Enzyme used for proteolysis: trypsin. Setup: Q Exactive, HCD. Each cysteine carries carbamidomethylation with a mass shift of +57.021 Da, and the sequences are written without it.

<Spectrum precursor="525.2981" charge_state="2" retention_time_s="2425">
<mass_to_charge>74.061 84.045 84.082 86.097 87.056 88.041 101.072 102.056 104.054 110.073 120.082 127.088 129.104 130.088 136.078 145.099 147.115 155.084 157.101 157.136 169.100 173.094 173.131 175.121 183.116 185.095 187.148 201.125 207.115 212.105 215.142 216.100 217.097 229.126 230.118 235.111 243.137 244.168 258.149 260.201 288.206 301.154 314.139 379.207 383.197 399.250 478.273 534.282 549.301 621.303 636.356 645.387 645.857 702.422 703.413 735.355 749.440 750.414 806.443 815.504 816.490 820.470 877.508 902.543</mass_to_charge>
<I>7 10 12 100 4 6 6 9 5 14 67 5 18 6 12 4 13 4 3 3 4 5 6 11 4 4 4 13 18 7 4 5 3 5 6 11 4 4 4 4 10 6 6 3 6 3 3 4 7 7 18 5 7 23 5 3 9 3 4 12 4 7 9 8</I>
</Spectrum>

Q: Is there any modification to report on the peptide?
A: The answer is no.

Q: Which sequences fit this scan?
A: ATGAISAVFGR (very strong)

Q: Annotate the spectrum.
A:
74.061	Imm-T
86.097	Imm-L/I
120.082	Imm-F
145.099	a2
155.084	b2-18
173.094	b2
173.131	internal-IS-28
175.121	y1
183.116	internal-IS-18
201.125	internal-IS
212.105	b3-18
230.118	b3
258.149	internal-SAV
301.154	b4
379.207	y3
636.356	y6
749.440	y7
820.470	y8
877.508	y9

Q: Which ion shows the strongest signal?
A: The peak at m/z 86.097 is Imm-L/I: the immonium ion of leucine or isoleucine.

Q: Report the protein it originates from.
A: Transformation/transcription domain-associated protein (TRRAP, Q9Y4A5), residues 2064 to 2074.

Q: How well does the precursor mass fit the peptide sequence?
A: Using the theoretical m/z of 525.2905, one obtains an error of +14.4 ppm.

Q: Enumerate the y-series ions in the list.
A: y1, y3, y6, y7, y8 and y9.